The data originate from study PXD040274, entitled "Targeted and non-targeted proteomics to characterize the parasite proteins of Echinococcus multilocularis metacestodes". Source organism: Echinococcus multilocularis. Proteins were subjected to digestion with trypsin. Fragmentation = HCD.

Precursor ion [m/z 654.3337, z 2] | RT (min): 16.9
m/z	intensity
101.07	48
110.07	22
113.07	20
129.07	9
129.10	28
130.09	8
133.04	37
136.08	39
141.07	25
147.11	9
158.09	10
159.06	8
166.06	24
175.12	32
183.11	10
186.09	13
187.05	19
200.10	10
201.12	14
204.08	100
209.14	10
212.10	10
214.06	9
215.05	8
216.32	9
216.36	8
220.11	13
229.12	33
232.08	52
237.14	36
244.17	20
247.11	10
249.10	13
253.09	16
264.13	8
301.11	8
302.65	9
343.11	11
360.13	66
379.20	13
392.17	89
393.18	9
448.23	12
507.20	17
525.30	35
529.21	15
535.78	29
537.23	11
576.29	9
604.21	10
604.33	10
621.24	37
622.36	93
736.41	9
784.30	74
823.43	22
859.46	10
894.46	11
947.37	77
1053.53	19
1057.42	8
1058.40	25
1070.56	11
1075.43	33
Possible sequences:
* LDANASNPPPSPK [99%]
Chemical formula: C56H90N16O20
Theoretical neutral mass: 1306.6517 Da
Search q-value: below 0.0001
From protein: ATP dependent Clp Protease ATP binding subunit (EmuJ_001010800, A0A068YCW1)
Observed mass: 1306.653 Da
Labelled peaks: {"129.10": "y1-H2O", "130.09": "y1-NH3", "147.11": "y1", "201.12": "a2", "229.12": "b2", "244.17": "y2", "525.30": "y5", "622.36": "y6", "736.41": "y7", "823.43": "y8", "894.46": "y9"}
Looks chimeric with: C(cam)AQYYNDGC(cam)R, 2+, precursor 653.75. Ions: y1 175.12, b2 232.08, b3 360.13, y3 392.17, y4 507.20, y5 621.24, y6 784.30, y7 947.37, y8 1075.43